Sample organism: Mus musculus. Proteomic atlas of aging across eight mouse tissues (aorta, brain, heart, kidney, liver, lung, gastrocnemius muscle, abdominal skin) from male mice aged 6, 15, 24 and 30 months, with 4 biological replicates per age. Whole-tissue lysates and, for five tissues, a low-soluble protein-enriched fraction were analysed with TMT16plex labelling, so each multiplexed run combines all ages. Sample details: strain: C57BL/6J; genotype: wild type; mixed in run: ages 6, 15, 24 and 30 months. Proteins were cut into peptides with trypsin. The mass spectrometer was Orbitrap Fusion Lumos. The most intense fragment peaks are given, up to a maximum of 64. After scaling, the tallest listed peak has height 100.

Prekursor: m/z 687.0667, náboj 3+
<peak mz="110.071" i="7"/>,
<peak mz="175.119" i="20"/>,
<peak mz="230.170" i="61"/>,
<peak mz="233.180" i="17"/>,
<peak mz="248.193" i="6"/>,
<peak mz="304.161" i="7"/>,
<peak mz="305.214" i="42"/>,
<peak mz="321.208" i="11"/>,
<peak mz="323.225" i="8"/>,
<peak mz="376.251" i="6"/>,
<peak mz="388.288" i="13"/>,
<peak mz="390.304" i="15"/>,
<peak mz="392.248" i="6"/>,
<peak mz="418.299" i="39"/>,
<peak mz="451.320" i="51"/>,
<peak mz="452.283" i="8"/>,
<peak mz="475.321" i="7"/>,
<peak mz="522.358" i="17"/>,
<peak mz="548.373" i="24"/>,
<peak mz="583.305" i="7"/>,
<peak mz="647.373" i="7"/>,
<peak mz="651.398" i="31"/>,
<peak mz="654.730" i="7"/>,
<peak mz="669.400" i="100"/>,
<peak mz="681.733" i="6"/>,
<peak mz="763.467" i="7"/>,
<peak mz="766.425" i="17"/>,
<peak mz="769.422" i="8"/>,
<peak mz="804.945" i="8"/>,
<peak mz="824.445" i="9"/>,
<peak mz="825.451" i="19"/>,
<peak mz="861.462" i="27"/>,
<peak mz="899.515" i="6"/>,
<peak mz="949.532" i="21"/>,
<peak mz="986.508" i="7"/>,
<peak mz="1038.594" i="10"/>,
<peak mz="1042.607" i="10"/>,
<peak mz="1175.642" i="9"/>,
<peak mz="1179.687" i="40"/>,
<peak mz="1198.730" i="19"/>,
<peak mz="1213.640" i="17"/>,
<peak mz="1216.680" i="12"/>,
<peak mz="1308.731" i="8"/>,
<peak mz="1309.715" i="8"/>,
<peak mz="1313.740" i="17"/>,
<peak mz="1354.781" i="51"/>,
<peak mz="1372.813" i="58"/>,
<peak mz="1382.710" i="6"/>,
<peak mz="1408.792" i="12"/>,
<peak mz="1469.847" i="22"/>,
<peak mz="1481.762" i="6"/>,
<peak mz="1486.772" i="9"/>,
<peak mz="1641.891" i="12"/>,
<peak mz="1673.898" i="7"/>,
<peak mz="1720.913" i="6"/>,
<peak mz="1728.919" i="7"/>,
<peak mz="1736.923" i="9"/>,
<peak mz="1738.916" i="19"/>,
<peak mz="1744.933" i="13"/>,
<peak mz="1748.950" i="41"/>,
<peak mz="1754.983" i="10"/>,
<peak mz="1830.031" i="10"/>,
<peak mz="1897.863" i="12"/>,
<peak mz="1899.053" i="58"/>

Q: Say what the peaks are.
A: 451.320: y1, 522.358: y2, 651.398: y3, 766.425: y4, 1198.730: y5, 1469.847: y8, 1641.891: y10, 418.299: b1, 475.321: b2, 647.373: b4, 861.462: b6, 1408.792: b8, 769.422: b9^2+, 804.945: b10^2+, 390.304: a1, 305.214: whole tag

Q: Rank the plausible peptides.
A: [TMTpro]-LGDGVDK[TMTpro]DEAK[TMTpro], confident

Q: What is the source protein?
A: Cytochrome c oxidase assembly factor 7 (Coa7, Q921H9), residues 196 to 206.

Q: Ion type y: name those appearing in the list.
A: y1, y2, y3, y4, y5, y8 and y10.

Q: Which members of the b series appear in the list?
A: b1, b2, b4, b6, b8, b9 and b10.

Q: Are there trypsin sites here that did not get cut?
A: 1 altogether: after K7.